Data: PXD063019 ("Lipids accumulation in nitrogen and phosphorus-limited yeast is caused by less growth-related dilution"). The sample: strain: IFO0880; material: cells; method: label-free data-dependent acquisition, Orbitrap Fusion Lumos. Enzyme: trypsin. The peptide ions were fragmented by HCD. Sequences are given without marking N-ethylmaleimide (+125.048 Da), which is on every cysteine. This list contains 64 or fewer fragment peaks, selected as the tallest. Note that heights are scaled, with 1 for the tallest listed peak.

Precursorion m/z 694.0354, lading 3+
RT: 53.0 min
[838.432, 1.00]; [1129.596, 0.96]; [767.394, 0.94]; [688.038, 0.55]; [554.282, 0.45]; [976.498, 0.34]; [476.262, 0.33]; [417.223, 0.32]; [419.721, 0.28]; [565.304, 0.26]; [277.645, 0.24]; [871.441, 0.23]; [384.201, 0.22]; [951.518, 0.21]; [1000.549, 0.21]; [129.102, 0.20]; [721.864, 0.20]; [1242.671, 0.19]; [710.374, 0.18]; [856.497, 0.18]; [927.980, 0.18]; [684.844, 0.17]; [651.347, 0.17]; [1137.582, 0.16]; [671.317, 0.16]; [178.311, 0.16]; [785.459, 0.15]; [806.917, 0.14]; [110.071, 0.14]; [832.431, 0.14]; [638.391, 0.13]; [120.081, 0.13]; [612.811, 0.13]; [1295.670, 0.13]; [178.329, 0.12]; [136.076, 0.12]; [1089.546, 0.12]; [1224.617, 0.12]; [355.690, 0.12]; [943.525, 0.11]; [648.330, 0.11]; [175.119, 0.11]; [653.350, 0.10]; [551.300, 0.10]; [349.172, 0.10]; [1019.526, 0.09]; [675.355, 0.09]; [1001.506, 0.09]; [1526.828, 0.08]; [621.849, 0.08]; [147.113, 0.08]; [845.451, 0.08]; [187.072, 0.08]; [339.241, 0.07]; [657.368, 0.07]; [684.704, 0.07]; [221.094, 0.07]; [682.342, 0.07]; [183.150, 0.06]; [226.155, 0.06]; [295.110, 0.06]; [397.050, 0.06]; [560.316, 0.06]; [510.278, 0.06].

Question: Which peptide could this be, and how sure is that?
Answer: KPIEGLFASGEIAGGVHGANR - very high, 99%

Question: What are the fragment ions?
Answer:
y(9)	838.432
b(11)	1129.596
y(8)	767.394
p-H2O^3+	688.038
y(5)	554.282
y(10)^2+	476.262
y(4)	417.223
y(9)^2+	419.721
b(11)^2+	565.304
y(5)^2+	277.645
y(18)^2+	871.441
y(8)^2+	384.201
y(10)	951.518
b(10)	1000.549
y(15)^2+	721.864
b(12)	1242.671
y(7)	710.374
b(8)	856.497
y(19)^2+	927.980
y(12)	1137.582
b(7)	785.459
y(17)^2+	806.917
immonium H	110.071
b(6)	638.391
immonium F	120.081
y(13)^2+	612.811
y(13)	1224.617
y(7)^2+	355.690
b(9)	943.525
y(14)^2+	648.330
y(1)	175.119
y(6)	653.350
b(16)	1526.828
b(12)^2+	621.849
int(EG)	187.072
b(3)	339.241
b(13)^2+	657.368
b(2)	226.155

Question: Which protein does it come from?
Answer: fumarate reductase (NADH) (RHTO0S_11e07008g, A0A061B9B8, Rhodotorula toruloides), residues 418 to 438; number of other genes with the same peptide: 2.

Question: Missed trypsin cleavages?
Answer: No missed sites.